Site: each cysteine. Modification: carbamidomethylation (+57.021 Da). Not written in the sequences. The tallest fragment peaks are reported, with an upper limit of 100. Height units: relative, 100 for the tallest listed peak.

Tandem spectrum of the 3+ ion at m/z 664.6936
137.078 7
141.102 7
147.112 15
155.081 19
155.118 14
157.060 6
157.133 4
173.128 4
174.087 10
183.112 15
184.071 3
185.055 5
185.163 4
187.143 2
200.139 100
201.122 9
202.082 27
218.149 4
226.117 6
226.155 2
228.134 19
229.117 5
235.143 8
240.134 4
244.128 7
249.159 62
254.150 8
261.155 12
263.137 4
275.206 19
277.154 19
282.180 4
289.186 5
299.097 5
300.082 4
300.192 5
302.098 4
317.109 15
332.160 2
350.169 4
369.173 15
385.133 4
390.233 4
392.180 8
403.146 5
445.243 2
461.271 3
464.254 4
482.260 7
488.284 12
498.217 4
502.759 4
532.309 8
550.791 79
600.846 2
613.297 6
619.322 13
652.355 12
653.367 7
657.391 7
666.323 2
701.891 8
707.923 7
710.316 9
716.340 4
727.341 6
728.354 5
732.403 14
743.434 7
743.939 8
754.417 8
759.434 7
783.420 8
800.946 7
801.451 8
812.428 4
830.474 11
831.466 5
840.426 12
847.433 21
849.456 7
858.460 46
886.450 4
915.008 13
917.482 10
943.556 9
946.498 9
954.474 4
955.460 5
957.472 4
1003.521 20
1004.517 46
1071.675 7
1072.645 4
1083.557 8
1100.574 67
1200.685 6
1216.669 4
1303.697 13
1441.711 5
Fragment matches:
147.112	y1 +K
275.206	y2 +K
390.233	y3 +D
461.271	y4 +A
532.309	y5 +A
759.434	y7 +NI
830.474	y8 +A
943.556	y9 +L
1200.685	y11 +EK
600.846	y11++
657.391	y12++ +L
707.923	y13++ +T
743.434	y14++ +A
800.946	y15++ +D
858.460	y16++ +D
915.008	y17++ +L
277.154	b2 +YL
392.180	b3 +D
849.456	y16-H2O++
249.159	a2
302.098	int(DDA)
403.146	int(DDAT)
743.939	y14++ 13C
801.451	y15++ 13C
Hits: {"YLDDATLEKLANIAADKK": "confident"}
Molecular formula: C88H146N22O30
Precursor error: +0.7 ppm
Intensity explained: 26%
Cleavages seen: 15 of 17
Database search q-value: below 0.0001
Order not fixed by the main ion series: E8-K9, N12-I13
Apparently also in the isolation window: NSDIYVSLVSYTHQVAAK, charge 3, m/z 665.67; its peaks: b2 202.082, y2 218.149, y3 289.186, b3 317.109, y6 653.367, y7 754.417, y8 917.482, y9 1004.517, y11 1216.669, y12 1303.697

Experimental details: The sample was obtained from Nasonia vitripennis. Digest: trypsin. The experiment used Q Exactive HF as its mass spectrometer.